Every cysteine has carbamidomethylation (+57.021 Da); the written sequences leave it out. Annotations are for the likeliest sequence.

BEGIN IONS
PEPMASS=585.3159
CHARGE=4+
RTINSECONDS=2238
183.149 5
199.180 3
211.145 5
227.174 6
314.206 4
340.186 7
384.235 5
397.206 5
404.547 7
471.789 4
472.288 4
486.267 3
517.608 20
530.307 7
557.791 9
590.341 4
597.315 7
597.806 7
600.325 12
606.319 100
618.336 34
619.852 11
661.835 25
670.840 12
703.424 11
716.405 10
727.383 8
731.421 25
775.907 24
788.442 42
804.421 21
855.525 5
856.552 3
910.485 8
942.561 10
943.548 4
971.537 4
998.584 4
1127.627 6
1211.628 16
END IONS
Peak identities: 183.149 is int(PL-CO); 211.145 is int(PL); 340.186 is int(PLE); 384.235 is b3; 397.206 is int(GPLE); 404.547 is y12+++; 517.608 is y15+++; 530.307 is y5; 557.791 is y11++; 590.341 is a5; 597.315 is y12-H2O++; 597.806 is y12-NH3++; 600.325 is b5-H2O; 606.319 is y12++; 618.336 is b5; 661.835 is y13-H2O++; 670.840 is y13++; 703.424 is a6; 716.405 is y7; 727.383 is y14++; 731.421 is b6; 775.907 is y15++; 788.442 is b7; 804.421 is y16++; 910.485 is y9; 998.584 is b9; 1127.627 is b10; 1211.628 is y12
Possible sequences:
* RQVFSIGPLEPGFGHSVGNALR (99%)
Mods: none
Chemical formula: C105H164N32O29
Monoisotopic mass: 2337.2342 Da
Precursor mass error: +0.1 ppm
Matched intensity: 88%
Backbone bonds with an ion: 11 of 21
Precursor neutral mass: 2337.234 Da
Residues the ladder does not order: R1-V3, F4-S5, G12-F13, G14-H15, S16-V17, G18-R22

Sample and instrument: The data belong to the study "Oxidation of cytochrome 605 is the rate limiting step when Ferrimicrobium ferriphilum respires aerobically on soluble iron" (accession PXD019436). In terms of species, the sample is from Ferrimicrobium acidiphilum DSM 19497. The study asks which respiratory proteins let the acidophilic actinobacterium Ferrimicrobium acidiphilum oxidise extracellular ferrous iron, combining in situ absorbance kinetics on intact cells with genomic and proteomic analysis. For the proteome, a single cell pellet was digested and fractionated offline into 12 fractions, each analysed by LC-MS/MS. Recorded for this sample: strain: DSM 19497; material: cells. Proteolytic enzyme: trypsin. The fragmentation method was HCD, and the measurements were made on Orbitrap Fusion.